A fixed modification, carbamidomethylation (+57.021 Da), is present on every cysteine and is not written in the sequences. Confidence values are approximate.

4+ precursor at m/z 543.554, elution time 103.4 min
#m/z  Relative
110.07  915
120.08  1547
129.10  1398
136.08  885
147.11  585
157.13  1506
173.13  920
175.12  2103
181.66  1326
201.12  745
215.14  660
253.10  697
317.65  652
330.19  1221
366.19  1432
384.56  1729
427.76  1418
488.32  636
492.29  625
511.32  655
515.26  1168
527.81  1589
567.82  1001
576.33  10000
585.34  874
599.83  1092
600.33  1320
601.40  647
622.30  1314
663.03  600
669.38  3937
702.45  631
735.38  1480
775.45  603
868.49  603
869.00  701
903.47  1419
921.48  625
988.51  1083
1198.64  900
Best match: ALGGHGELVSVPAELRPALER - near certain
PTMs: none | Molecular formula: C95H159N29O29 | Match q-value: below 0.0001 | Neutral mass: 2170.187 Da | Residues whose order the peaks leave open: A1-L2, G3-H5, G6-E7, L15-R16, P17-E20
Assigned peaks: y1 +R at 175.12; y5 at 585.34; y7^2 +LR at 427.76; y8^2 +E at 492.29; y9^2 +A at 527.81; y10^2 +P at 576.33; y10^3 at 384.56; y12^2 +SV at 669.38; y14^2 +LV at 775.45; y16^2 +GE at 868.49; y19^3 +GGH at 663.03; b7 at 622.30; b8 +L at 735.38; b10 +VS at 921.48; y10-NH3^2 at 567.82; b10-H2O at 903.47; a2 at 157.13; imm H at 110.07

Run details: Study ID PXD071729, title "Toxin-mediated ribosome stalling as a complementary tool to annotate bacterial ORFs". Sample: Mycobacterium tuberculosis H37Rv. Proteolytic enzyme: trypsin. The instrument in this experiment was Orbitrap Eclipse.